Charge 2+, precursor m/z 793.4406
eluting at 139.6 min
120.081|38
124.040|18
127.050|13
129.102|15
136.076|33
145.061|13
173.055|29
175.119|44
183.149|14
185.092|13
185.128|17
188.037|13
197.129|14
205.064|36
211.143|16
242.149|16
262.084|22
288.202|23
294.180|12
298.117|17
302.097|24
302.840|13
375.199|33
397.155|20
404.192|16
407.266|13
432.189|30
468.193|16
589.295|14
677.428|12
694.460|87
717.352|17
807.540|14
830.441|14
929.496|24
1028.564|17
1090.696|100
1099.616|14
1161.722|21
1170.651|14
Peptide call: GM[Oxidation]GYAPSVLPPVILR
Estimated confidence: near certain, 99%
Calculated monoisotopic mass: 1584.8698 Da
Mass error: -2.0 ppm
Backbone bonds with an ion: 8 of 14
Protein: Glycine dehydrogenase (decarboxylating) (gcvP, B4F0N7)
Stretches of unproven order: G1-M2, P6-V8, P10-I13
Interpreted peaks: Imm-Y 136.08, y1 175.12, internal LP-CO 183.15, internal PS 185.09, internal PV 197.13, b2 205.06, internal LP 211.14, b3 262.08, y2 288.20, internal PPV 294.18, internal VLPP 407.27, b5-CH4SO 432.19, y6-NH3 677.43, y6 694.46, y7 807.54, y10 1090.70, y11 1161.72

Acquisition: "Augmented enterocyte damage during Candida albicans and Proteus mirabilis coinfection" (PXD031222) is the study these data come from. Species in the dataset: Candida albicans and Proteus mirabilis HI4320. Proteins were subjected to digestion with trypsin. The mass spectrometer was Q Exactive HF.